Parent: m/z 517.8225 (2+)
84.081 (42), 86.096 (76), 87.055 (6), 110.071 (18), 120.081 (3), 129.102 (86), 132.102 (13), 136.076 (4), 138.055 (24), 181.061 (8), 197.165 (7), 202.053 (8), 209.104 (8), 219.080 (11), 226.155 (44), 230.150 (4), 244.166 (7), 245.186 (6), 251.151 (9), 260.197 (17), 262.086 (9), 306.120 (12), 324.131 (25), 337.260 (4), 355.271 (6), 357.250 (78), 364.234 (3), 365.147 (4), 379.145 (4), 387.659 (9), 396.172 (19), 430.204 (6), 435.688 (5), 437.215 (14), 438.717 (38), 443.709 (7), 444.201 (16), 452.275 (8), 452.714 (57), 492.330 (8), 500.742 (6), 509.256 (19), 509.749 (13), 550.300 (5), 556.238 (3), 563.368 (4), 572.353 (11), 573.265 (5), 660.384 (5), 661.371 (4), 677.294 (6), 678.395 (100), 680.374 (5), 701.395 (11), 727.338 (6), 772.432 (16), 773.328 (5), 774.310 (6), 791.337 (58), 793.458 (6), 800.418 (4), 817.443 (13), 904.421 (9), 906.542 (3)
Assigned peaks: 678.395 -> b6; 357.250 -> y3; 86.096 -> imm. L/I; 84.081 -> imm. K-NH3; 324.131 -> int. HAD; 110.071 -> imm. H; 260.197 -> y2; 437.215 -> int. IHAD; 132.102 -> y1; 492.330 -> b4; 452.275 -> b8 2+; 793.458 -> y7; 355.271 -> b3; 680.374 -> y6; 660.384 -> b6-H2O; 661.371 -> b6-NH3; 563.368 -> b5; 337.260 -> b3-H2O; 364.234 -> int. LIH; 906.542 -> y8
Potential peptides: {"KLIHADPKL": "99%"}
Modifications: none
Chemical formula: C48H83N13O12
Calculated monoisotopic mass: 1033.6284 Da
Error: +2.0 ppm
Intensity explained: 42%
Bonds covered: 8 of 8
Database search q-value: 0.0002
From protein: Neurofibromin (NF1, P21359)
Neutral mass: 1033.630 Da
Residues whose order the peaks leave open: none
Probably co-isolated: AM(ox)TKDNNLL, 2+, precursor 518.26. Ions: 219.080 -> b2; 245.186 -> y2; 677.294 -> b6; 791.337 -> b7; 817.443 -> y7; 904.421 -> b8

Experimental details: Taxon: Homo sapiens. Sample details: run type: fraction series; strain: SK-N-MC expressing HLA-A*02:01; material: cells; health: Ewing sarcoma; treatment: interferon gamma; dose: 100 IU/mL; time: 24 h; extract: HLA class I peptides (bb7.2 immunoprecipitation); fraction: 6. Sample preparation did not include digestion with a protease. MS instrument: Orbitrap Fusion | fragmentation: HCD.